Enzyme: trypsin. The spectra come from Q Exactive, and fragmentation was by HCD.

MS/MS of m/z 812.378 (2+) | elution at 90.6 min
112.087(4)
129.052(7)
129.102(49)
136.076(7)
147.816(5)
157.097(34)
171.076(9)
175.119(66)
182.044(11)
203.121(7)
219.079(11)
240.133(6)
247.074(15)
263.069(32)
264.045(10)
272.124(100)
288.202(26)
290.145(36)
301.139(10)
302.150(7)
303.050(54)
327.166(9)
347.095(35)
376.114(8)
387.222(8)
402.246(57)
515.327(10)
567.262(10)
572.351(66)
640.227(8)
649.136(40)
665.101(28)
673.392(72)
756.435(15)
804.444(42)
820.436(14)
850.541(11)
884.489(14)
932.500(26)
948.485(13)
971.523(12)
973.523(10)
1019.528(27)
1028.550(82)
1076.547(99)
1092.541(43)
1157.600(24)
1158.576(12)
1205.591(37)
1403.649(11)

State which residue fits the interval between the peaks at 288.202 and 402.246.
The gap comes to 114.044. The residue that fits is asparagine (N), residue mass 114.043.

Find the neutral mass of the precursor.
Applying (m/z − 1.00728) × 2 yields 1622.741 Da.

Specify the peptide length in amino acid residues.
A total of 15 residues.

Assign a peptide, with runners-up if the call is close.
{"GVDM[Oxidation]EGSQMTGINLR": "99%"}

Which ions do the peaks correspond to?
112.087: R-NH3 immonium | 129.102: a2 | 157.097: b2 | 175.119: y1 | 263.069: internal DM[Oxidation] | 272.124: b3 | 288.202: y2 | 402.246: y3 | 515.327: y4 | 572.351: y5 | 673.392: y6 | 804.444: y7 | 932.500: y8 | 1019.528: y9 | 1076.547: y10 | 1205.591: y11 | 1403.649: y13-CH4SO